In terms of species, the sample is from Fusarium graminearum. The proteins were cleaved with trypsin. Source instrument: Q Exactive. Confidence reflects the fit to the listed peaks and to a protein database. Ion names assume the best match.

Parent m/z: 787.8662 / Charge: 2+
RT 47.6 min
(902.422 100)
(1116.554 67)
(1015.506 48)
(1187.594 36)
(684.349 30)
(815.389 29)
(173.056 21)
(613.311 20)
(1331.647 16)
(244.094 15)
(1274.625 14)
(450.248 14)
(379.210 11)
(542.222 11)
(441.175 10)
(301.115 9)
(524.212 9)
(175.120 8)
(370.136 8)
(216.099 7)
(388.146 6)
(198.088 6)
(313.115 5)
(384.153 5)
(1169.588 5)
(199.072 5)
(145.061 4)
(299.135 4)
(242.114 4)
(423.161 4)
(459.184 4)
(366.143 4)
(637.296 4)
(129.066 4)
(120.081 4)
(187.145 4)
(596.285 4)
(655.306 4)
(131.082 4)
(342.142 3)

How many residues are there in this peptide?
It has 16 residues.

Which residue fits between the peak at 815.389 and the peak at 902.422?
Here the gap is 87.033, a match for serine (S) with its residue mass of 87.032.

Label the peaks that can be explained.
902.422: y8 | 1116.554: y10 | 1015.506: y9 | 1187.594: y11 | 684.349: y6 | 815.389: y7 | 173.056: b2 | 613.311: y5 | 1331.647: y13 | 244.094: b3 | 1274.625: y12 | 450.248: y4 | 379.210: y3 | 542.222: b7-H2O | 441.175: b6-H2O | 301.115: b4 | 175.120: y1 | 370.136: b5-H2O | 216.099: a3 | 388.146: b5 | 1169.588: y11-H2O | 145.061: a2 | 459.184: b6 | 129.066: int. GA | 120.081: imm(F) | 596.285: y5-NH3 | 655.306: b8-H2O

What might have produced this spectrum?
DGAGSATLSMAYAGFR (high, 99%)

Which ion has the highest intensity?
At m/z 902.422: y8, corresponding to the last 8 residues (SMAYAGFR), charge 1+.

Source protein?
Malate dehydrogenase (FUG_LOCUS477641, A0A2H3HF96, Gibberella zeae), residues 221 to 236.

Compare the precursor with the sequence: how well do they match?
Compared with the calculated m/z (787.8670), the error amounts to -1.0 ppm.

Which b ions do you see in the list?
b2, b3, b4, b5 and b6.